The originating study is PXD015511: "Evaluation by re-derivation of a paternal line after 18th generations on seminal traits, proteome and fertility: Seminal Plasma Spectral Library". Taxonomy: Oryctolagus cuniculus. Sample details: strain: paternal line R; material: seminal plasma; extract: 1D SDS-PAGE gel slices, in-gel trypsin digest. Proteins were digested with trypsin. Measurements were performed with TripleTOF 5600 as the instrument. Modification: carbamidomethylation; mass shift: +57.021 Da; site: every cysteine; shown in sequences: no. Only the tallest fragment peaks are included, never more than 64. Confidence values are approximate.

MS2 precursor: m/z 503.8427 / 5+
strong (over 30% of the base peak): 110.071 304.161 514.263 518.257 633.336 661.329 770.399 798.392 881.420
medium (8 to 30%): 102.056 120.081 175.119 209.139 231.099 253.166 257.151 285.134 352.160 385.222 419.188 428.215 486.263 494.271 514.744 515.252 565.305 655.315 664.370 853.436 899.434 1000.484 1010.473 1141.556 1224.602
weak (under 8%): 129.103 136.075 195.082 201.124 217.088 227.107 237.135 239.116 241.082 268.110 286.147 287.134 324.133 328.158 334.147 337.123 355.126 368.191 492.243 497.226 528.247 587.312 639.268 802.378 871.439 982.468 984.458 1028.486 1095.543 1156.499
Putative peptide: LRDEFHTELTVEENFHVDER (almost certain)
Modified residues: none | Molecular formula: C109H163N31O38 | Monoisotopic mass: 2514.1775 Da | Explained intensity: 78% | Cleavages seen: 13 of 19 | Order not fixed by the main ion series: L1-D3, T10-N14
Fragment annotation:
  102.056 imm(E)
  110.071 imm(H)
  120.081 imm(F)
  175.119 y1
  201.124 internal TV
  209.139 internal HV-28
  231.099 internal TE
  237.135 internal HV
  253.166 b2-17
  285.134 internal FH
  286.147 y2-18
  287.134 y2-17
  304.161 y2
  328.158 y5^2
  352.160 internal HVD
  368.191 b3-17
  385.222 b3
  419.188 y3
  486.263 a4
  514.263 b4
  514.744 b8^2
  518.257 y4
  633.336 a5
  655.315 y5
  661.329 b5
  770.399 a6
  798.392 b6
  802.378 y6
  871.439 a7
  881.420 b7-18
  899.434 b7
  1000.484 a8
  1010.473 b8-18
  1028.486 b8
  1141.556 b9
  1156.499 y9-18
  1224.602 b10-18